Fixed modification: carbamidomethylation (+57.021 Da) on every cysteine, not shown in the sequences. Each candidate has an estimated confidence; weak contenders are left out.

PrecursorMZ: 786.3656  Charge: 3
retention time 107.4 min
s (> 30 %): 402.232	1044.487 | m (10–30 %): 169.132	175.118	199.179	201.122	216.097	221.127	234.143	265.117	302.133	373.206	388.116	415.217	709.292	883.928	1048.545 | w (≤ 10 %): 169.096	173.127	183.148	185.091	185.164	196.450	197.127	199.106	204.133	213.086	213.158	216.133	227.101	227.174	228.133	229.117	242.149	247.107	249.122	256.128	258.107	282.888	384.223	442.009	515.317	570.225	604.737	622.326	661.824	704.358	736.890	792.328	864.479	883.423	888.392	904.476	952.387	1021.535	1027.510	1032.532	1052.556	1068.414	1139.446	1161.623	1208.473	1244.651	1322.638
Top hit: NGPGFHGDGDGGASVQEM[Oxidation]LIPASK
ID confidence: very likely, 90%
Mass error: -0.2 ppm | Explained intensity: 29% | Bond coverage: 7 of 23 | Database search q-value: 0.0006 | From protein: Far upstream element-binding protein 3-like (LOC115581238, A0A671TP45) | Position in protein: 154-177 | Species: Sparus aurata | Measured neutral mass: 2356.075 Da | Order not shown by the fragments: N1-G12, S14-V15, E17-L19, P21-A22, S23-K24
Fragment matches:
216.10 → int. GAS
216.13 → y2-H2O
234.14 → y2
256.13 → int. PAS
384.22 → y4-H2O
402.23 → y4
515.32 → y5
570.23 → b13++
604.74 → b14-H2O++
904.48 → y8
1032.53 → y9
1068.41 → b12
1139.45 → b13
1208.47 → b14-H2O

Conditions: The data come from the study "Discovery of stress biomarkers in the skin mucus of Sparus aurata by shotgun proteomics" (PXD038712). The specimen is from Sparus aurata. Recorded for this sample: material: skin mucus; treatment: hypoxia. Proteins were proteolysed with trypsin. The instrument was Q Exactive.